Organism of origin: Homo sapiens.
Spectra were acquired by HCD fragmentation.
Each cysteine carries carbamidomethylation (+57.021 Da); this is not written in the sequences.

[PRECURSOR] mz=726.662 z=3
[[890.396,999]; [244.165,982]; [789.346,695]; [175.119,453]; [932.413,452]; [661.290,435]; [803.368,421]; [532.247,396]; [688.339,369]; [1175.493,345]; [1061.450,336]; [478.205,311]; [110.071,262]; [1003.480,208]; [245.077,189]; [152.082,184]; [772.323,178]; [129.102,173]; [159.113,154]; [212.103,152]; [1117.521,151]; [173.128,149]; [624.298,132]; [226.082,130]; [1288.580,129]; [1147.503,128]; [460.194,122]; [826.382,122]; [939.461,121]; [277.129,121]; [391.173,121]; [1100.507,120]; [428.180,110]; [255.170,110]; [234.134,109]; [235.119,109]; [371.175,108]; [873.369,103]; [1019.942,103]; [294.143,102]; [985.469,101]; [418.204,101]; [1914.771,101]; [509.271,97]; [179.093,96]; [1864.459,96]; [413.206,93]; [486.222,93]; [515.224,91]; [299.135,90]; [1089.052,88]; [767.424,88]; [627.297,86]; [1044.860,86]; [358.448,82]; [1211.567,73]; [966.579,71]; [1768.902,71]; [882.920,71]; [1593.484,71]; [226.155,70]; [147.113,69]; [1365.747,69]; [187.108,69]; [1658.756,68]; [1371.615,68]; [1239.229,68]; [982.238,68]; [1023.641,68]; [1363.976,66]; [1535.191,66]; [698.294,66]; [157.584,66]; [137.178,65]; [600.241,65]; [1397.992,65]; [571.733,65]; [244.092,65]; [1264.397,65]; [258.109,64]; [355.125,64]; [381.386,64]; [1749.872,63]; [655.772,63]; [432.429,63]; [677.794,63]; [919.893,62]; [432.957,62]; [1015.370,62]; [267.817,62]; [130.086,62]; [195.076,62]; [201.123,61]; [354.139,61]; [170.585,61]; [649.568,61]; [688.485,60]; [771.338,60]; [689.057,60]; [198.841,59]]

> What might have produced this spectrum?
[+42.0106]-HPNSPLDEENLTQENQDR
How sure: confident

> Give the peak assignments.
110.071 → H immonium
152.082 → a1
175.119 → y1
212.103 → int(PN)
226.082 → int(EN-H2O)
244.092 → int(EN)
245.077 → int(DE)
258.109 → int(QE)
277.129 → b2
299.135 → int(PNS)
391.173 → b3
413.206 → int(SPLD)
418.204 → y3
460.194 → b4-H2O
478.205 → b4
486.222 → int(EENL)
509.271 → int(PNSPL)
515.224 → y4-NH3
532.247 → y4
624.298 → int(PNSPLD)
661.290 → y5
688.339 → b6
698.294 → int(PLDEEN)
771.338 → y6-H2O
772.323 → y6-NH3
789.346 → y6
803.368 → b7
873.369 → y7-NH3
890.396 → y7
932.413 → b8
985.469 → y8-H2O
1003.480 → y8
1061.450 → b9
1117.521 → y9
1147.503 → a10
1175.493 → b10
1288.580 → b11
1371.615 → b12-H2O

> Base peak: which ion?
m/z 890.396 is y7: the last 7 residues (TQENQDR), charge 1+.